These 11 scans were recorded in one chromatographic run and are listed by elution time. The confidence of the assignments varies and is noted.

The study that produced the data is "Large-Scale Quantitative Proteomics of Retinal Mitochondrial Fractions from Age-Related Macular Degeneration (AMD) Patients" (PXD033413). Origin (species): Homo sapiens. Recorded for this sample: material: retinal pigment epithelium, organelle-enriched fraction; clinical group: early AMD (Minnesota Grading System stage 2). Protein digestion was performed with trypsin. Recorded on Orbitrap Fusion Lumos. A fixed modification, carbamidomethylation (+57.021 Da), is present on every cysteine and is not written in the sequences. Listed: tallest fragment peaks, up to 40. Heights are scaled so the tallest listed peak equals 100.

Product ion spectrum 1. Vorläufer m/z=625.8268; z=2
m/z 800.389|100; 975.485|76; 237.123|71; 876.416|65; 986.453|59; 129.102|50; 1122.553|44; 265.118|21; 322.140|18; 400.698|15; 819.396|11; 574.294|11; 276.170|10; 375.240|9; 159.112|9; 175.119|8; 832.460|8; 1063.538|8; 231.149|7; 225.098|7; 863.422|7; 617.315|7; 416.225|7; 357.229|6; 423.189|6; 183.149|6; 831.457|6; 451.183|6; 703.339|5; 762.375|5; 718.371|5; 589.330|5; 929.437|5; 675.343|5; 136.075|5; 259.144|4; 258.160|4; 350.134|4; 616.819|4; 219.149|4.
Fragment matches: 175.119 y1; 258.160 b2-H2O; 259.144 b2-NH3; 276.170 b2; 357.229 b3-H2O; 375.240 b3; 616.819 parent-H2O 2+; 617.315 parent-NH3 2+; 675.343 y6; 762.375 y7; 819.396 y8; 876.416 y9; 975.485 y10; 1122.553 y11
Top hit: KFVGGSGQVSER
Confidence: confident
Next best: none
Chemical formula: C53H87N17O18; Calculated monoisotopic mass: 1249.6415 Da; Precursor neutral mass: 1249.639 Da
Probable co-eluting peptide: TYGEPESAGPSR (2+, m/z 625.78): 265.118 b2; 322.140 b3; 416.225 y4; 451.183 b4; 574.294 y6; 703.339 y7; 800.389 y8; 929.437 y9; 986.453 y10

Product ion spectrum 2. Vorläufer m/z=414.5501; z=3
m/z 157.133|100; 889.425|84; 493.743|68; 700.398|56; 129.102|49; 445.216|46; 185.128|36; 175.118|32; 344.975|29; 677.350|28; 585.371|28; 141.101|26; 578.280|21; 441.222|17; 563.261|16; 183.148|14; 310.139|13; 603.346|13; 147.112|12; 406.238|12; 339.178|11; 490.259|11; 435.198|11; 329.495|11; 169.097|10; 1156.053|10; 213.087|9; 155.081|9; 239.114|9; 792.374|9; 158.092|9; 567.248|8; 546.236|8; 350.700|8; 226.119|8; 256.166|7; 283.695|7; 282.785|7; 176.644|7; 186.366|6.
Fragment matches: 141.101 internal-AP-CO; 157.133 a2; 158.092 y1-NH3; 169.097 internal-AP; 175.118 y1; 185.128 b2; 213.087 internal-PD; 256.166 b3; 310.139 internal-PPD; 329.495 y8 3+; 339.178 y5 2+; 441.222 y3; 445.216 y7 2+; 493.743 y8 2+; 578.280 y4; 677.350 y5; 792.374 y6; 889.425 y7
Top hit: ALAPPDVHHER
Confidence: confident
Next best: none
Chemical formula: C54H84N18O16; Calculated monoisotopic mass: 1240.6313 Da; Precursor neutral mass: 1240.628 Da

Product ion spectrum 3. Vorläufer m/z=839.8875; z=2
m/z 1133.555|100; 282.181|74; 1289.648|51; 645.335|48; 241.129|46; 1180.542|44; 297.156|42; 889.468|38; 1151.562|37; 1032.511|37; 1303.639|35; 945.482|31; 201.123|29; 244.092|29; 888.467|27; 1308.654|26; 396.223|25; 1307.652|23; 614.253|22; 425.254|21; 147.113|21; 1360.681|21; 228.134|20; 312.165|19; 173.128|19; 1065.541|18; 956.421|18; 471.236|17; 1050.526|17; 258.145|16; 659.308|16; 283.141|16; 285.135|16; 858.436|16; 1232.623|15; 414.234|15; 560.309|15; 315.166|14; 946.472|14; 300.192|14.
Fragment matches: 147.113 y1; 560.309 y5; 614.253 b5; 659.308 y11 2+; 956.421 b8; 1065.541 y9; 1180.542 y10
Top hit: VDFHDVQDYADNIK
Confidence: fairly confident
Next best: none
Chemical formula: C74H107N19O26; Calculated monoisotopic mass: 1677.7635 Da; Precursor neutral mass: 1677.760 Da

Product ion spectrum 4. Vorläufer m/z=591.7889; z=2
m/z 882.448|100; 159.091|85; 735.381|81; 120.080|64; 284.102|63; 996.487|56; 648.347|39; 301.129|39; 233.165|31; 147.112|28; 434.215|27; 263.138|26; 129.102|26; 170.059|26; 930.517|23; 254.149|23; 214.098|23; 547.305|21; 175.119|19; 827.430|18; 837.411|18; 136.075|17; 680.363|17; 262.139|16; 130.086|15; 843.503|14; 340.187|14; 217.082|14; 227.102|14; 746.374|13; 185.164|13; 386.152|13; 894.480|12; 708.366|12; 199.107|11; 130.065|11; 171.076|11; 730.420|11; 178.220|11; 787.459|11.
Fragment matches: 120.080 F immonium; 159.091 W immonium; 175.119 y1; 284.102 b2-NH3; 301.129 b2; 434.215 y3; 547.305 y4; 648.347 y5; 735.381 y6; 882.448 y7; 996.487 y8
Top hit: WNFSTLCVR
Confidence: confident
Next best: none
Chemical formula: C53H79N15O14S; Calculated monoisotopic mass: 1181.5652 Da; Precursor neutral mass: 1181.563 Da

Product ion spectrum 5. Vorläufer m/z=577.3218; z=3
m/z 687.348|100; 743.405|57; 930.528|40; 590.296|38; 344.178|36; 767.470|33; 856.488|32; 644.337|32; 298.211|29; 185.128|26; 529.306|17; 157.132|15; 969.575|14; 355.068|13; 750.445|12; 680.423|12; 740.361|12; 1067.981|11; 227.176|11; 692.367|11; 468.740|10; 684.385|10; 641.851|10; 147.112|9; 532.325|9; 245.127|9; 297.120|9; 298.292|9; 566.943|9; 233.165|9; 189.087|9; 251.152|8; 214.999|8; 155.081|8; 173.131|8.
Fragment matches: 147.112 y1; 155.081 internal-PG; 344.178 y7 2+; 590.296 y6; 687.348 y7; 750.445 b7-NH3; 767.470 b7; 930.528 b8
Top hit: KPELVISYLPPGMASK
Confidence: fairly confident
Next best: none
Chemical formula: C80H132N18O22S; Calculated monoisotopic mass: 1728.9484 Da; Precursor neutral mass: 1728.944 Da
Probable co-eluting peptide: LALLVDTVGPR (2+, m/z 577.35): 185.128 b2; 298.211 b3; 529.306 y5; 644.337 y6; 743.405 y7; 856.488 y8; 969.575 y9

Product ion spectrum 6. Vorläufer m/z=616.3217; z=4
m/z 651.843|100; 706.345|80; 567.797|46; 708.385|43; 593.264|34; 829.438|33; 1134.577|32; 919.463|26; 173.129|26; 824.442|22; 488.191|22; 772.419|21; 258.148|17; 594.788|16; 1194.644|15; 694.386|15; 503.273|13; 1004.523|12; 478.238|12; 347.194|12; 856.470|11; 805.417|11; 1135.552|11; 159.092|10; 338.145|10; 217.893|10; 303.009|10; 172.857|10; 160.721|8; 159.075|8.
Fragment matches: 258.148 y2-H2O; 338.145 internal-AHE; 347.194 y3; 478.238 y4; 503.273 b9 2+; 567.797 b10 2+; 593.264 y5; 651.843 b12 2+; 706.345 y6; 708.385 b13 2+; 772.419 b14 2+; 805.417 y7; 829.438 b15 2+; 919.463 y8; 1134.577 b10
Top hit: RLEGELVAHEPAIQNVLDMAEK
Confidence: fairly confident
Next best: none
Chemical formula: C106H176N30O35S; Calculated monoisotopic mass: 2461.2635 Da; Precursor neutral mass: 2461.258 Da

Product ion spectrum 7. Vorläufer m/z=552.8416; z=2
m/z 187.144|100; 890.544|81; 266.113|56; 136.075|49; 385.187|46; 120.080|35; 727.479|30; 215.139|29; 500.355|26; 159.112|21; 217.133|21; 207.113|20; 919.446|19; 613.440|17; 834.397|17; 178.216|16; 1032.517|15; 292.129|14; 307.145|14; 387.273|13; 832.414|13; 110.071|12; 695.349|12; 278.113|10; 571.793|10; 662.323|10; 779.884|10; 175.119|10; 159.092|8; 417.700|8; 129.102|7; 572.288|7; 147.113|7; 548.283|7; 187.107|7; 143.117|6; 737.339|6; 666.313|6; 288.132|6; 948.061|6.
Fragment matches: 136.075 Y immonium; 175.119 y1; 187.144 a2; 215.139 b2; 278.113 internal-YN; 387.273 y3; 500.355 y4; 613.440 y5; 727.479 y6; 890.544 y7
Top hit: TLYNLIVIR
Confidence: confident
Next best: none
Chemical formula: C52H89N13O13; Calculated monoisotopic mass: 1103.6703 Da; Precursor neutral mass: 1103.669 Da

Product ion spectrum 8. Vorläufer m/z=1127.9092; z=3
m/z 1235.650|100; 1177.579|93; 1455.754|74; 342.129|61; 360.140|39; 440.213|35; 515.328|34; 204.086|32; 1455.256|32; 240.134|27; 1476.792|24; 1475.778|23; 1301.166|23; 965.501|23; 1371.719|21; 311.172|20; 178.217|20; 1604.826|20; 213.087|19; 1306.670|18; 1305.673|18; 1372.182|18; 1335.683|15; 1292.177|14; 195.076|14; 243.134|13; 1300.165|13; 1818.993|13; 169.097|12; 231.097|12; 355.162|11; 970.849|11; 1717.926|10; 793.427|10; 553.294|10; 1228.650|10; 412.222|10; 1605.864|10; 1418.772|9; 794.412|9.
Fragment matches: 169.097 internal-PA; 213.087 b2-H2O; 231.097 b2; 240.134 internal-PAA; 243.134 internal-EL; 311.172 internal-PAAA; 342.129 b3-H2O; 355.162 internal-AEPG; 360.140 b3; 440.213 internal-PAAAE; 515.328 y4; 965.501 y8; 1177.579 y10; 1235.650 y23 2+; 1300.165 y24 2+; 1305.673 y11; 1306.670 y11 isotope; 1335.683 y25 2+; 1455.256 y28 2+; 1455.754 y28 2+ isotope; 1475.778 y13; 1476.792 y13 isotope
Top hit: ETELPAAAEPGAENALTLQGLKPDTAYDLQVR
Confidence: fairly confident
Next best: none
Chemical formula: C147H237N39O52; Calculated monoisotopic mass: 3380.7100 Da; Precursor neutral mass: 3380.706 Da

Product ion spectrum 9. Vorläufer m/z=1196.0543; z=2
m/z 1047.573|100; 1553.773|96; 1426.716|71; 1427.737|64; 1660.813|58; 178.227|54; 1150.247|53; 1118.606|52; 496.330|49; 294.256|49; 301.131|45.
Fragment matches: 301.131 b2; 1047.573 y10; 1118.606 y11; 1553.773 y14
Top hit: NWDTGTYQCFATNSLGTIVSR
Confidence: tentative
Next best: none
Precursor neutral mass: 2390.094 Da

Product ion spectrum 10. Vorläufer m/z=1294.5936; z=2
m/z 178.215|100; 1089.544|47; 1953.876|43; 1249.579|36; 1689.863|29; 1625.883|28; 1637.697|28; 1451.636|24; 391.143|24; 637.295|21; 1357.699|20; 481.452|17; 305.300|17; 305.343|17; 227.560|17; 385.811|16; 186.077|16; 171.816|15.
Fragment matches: 391.143 b3-H2O; 637.295 y5; 1089.544 y9; 1249.579 y10; 1451.636 y12; 1637.697 y14; 1953.876 y18
Top hit: FCTLLGGTTADAMCPILEFEADR
Confidence: tentative
Next best: none
Precursor neutral mass: 2587.173 Da

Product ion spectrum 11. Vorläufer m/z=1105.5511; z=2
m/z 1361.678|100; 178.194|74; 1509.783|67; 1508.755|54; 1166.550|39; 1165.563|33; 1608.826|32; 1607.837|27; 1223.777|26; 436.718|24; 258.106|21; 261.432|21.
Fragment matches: 258.106 internal-EQ; 1165.563 y9; 1361.678 y11; 1508.755 y12; 1607.837 y13
Top hit: TMEQIVFPVPNICEYLTR
Confidence: tentative
Next best: none
Precursor neutral mass: 2209.088 Da